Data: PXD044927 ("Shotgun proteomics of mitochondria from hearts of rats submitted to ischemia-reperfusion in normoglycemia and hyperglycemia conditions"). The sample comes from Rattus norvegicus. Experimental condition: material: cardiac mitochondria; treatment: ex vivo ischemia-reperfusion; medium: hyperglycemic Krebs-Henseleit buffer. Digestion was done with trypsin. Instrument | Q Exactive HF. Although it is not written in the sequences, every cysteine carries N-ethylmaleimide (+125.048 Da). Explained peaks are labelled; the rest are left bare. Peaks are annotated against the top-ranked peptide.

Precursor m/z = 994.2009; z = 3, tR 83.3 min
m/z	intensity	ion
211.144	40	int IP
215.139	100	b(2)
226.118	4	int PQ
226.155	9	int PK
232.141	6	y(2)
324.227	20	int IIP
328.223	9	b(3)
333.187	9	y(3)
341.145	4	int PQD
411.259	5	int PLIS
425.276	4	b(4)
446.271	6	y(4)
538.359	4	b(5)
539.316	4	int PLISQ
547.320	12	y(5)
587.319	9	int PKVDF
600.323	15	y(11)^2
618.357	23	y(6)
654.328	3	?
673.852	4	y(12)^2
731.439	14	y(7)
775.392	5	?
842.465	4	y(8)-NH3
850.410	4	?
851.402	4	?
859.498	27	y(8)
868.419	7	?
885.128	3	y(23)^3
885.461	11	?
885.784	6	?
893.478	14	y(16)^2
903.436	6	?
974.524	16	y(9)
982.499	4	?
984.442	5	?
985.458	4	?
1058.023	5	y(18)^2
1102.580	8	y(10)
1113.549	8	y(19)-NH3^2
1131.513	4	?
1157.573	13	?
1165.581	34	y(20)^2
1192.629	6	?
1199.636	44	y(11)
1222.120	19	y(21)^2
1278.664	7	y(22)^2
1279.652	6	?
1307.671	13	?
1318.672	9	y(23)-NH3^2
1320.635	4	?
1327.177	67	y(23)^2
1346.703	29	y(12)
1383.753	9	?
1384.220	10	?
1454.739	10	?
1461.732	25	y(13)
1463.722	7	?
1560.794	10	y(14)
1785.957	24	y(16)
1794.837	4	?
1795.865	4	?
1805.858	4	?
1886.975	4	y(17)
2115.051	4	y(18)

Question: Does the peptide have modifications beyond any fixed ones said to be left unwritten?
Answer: No, none.

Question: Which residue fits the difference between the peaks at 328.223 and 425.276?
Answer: It works out to 97.053, which fits proline (P) (residue mass 97.053).

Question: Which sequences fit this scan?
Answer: TIIPLISQCTPKVDFPQDQLATLTGR
Match probability: 99%
Competing matches: none in contention